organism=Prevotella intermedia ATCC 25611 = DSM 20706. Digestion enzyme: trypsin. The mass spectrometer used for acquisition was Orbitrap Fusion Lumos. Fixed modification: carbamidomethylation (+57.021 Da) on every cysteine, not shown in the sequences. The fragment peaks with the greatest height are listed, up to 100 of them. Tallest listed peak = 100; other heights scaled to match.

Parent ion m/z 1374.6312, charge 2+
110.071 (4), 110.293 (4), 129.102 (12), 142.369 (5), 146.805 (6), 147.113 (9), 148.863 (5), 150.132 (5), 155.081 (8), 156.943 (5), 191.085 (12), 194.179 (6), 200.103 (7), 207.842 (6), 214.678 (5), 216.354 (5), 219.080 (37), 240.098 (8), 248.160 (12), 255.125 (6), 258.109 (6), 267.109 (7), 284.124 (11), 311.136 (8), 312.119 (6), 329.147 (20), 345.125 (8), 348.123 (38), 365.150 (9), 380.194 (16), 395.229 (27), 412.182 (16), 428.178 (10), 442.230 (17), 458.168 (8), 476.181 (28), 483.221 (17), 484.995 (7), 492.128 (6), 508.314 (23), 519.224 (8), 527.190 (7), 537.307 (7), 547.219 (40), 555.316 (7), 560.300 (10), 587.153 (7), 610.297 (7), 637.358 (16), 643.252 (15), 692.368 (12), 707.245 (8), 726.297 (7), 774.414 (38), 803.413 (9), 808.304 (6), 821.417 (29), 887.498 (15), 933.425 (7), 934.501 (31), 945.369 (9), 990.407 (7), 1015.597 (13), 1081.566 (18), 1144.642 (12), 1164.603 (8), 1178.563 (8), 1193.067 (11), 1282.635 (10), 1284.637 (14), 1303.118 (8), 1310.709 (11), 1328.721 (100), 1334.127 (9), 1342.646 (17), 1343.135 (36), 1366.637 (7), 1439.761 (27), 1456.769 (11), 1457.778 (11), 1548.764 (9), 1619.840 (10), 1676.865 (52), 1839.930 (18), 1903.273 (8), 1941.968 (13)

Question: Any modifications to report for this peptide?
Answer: Yes. Present: oxidation on M1.

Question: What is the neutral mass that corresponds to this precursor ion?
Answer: M = (m/z − 1.00728) × 2 = 2747.248 Da.

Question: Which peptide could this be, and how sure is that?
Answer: M[+15.9949]AEQACTTYGYQPSEKLHEIFTK
Chance of being right: 99%

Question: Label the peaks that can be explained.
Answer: y1 147.113 | y2 248.160 | y3 395.229 | y4 508.314 | y5 637.358 | y6 774.414 | y7 887.498 | y8 1015.597 | y9 1144.642 | y11 1328.721 | y12 1456.769 | y13 1619.840 | y14 1676.865 | y15 1839.930 | b2 219.080 | b3 348.123 | b4 476.181 | b5 547.219 | b6 707.245 | b7 808.304 | y1-18 129.102 | y11-18 1310.709 | y12-17 1439.761 | b2-64 155.081 | b3-64 284.124 | b4-64 412.182 | b4-18 458.168 | b5-64 483.221 | b6-64 643.252 | a2 191.085 | a5 519.224 | parent-64(2+) 1342.646 | QA internal 200.103 | EQ-18 internal 240.098 | EQ internal 258.109 | HE internal 267.109 | AEQ-18 internal 311.136 | AEQ internal 329.147 | LHE internal 380.194 | PSEK internal 442.230 | PSEKL internal 555.316 | PSEKLH internal 692.368 | Imm-H 110.071 | y12+i 1457.778

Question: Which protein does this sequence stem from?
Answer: Formate acetyltransferase (pflB, A0A2G8I7X0), residues 114 to 136 (shared; other genes: 2).

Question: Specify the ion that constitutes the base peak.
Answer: The ion y11 accounts for m/z 1328.721: the last 11 residues (PSEKLHEIFTK), charge 1+.

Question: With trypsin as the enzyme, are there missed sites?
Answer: 1 (after K16).